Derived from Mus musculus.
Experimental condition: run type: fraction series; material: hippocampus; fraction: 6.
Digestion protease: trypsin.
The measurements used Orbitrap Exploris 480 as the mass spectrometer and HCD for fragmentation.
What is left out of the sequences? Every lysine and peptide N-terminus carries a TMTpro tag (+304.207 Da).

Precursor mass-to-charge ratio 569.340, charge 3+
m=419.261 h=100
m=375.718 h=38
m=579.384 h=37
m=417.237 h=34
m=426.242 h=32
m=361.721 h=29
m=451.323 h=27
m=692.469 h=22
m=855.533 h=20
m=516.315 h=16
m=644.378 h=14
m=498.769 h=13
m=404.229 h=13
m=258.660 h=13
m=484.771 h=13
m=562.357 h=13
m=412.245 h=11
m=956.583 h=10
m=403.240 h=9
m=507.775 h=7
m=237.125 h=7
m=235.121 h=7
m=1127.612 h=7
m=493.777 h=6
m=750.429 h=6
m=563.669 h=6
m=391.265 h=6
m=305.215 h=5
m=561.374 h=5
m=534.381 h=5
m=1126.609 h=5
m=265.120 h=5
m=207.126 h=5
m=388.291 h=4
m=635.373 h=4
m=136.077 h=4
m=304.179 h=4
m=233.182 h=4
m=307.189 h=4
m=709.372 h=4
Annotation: 136.077: Imm-Y, 207.126: internal-PH-CO, 235.121: internal-PH, 237.125: internal-TY-CO, 265.120: internal-TY, 305.215: whole tag, 375.718: b4++, 391.265: a1, 417.237: b5-H2O++, 419.261: b1, 426.242: b5++, 451.323: y1, 498.769: b6-H2O++, 507.775: b6++, 516.315: b2, 561.374: y2-H2O, 562.357: y2-NH3, 563.669: prec-NH3+++, 579.384: y2, 635.373: y8-H2O++, 644.378: y8++, 692.469: y3, 709.372: internal-PPHTYI, 750.429: b4, 855.533: y4, 956.583: y5
Peptide candidates:
  NPPHTYIQK (confidence 0.99)
Calculated monoisotopic mass: 1704.9808 Da
Matched intensity: 78%
Bond coverage: 7 of 8